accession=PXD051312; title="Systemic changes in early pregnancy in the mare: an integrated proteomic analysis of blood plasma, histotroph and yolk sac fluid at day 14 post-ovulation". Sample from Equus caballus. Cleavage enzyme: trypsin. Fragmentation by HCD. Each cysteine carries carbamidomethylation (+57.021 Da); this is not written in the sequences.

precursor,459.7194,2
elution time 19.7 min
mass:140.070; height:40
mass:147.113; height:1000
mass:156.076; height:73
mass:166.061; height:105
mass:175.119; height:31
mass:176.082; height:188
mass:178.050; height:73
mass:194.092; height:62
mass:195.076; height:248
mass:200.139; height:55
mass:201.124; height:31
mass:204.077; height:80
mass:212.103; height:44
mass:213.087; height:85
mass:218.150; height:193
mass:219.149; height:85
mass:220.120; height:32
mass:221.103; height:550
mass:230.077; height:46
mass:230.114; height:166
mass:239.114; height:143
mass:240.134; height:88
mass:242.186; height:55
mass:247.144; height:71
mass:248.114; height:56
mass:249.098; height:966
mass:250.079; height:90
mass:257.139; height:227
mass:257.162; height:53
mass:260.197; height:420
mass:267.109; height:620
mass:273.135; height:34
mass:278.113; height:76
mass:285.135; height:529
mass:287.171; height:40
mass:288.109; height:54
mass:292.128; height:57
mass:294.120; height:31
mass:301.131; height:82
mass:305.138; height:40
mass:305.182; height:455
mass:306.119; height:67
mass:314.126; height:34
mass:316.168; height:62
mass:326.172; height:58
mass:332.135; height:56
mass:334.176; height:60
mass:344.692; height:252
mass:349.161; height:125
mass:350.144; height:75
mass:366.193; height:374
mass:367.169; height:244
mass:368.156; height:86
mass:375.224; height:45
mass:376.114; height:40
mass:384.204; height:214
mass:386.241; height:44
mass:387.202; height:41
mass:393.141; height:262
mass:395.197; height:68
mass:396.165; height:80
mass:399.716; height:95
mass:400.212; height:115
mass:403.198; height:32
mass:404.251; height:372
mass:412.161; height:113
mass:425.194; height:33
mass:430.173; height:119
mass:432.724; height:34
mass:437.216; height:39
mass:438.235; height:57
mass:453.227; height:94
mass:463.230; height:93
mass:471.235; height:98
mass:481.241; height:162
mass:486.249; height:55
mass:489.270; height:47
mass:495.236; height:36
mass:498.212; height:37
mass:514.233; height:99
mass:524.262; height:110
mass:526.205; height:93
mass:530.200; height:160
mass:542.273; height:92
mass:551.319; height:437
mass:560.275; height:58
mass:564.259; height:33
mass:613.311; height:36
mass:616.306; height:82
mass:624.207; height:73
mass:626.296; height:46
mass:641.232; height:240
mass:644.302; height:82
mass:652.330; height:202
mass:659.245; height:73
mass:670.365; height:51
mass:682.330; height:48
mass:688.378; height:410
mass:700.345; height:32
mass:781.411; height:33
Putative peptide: EHYNDLK
P(correct): 0.99
Other possibilities: nothing close
PTMs: none
Formula: C40H59N11O14
Monoisotopic mass: 917.4243 Da
Mass error: -0.1 ppm
Bonds covered: 6 of 6
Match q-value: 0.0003
Protein: Nucleoside diphosphate kinase (NME1, A0A9L0RRS1)
Position in protein: 278-284
Species: Equus caballus
Observed mass: 917.424 Da
Fragment assignments: 147.113: y1 +K | 260.197: y2 +L | 375.224: y3 +D | 489.270: y4 +N | 652.330: y5 +Y | 395.197: y6^2 +H | 267.109: b2 +EH | 430.173: b3 +Y | 659.245: b5 +ND | 242.186: y2-H2O | 249.098: b2-H2O | 412.161: b3-H2O | 526.205: b4-H2O | 641.232: b5-H2O | 239.114: a2 | 393.141: int(YND) | 530.200: int(HYND)
Probably mixed in: TQHFVSAK, 2+, precursor 459.25. Ions: 218.150: y2 | 230.114: b2 | 305.182: y3 | 404.251: y4 | 551.319: y5 | 613.311: b5 | 688.378: y6 | 700.345: b6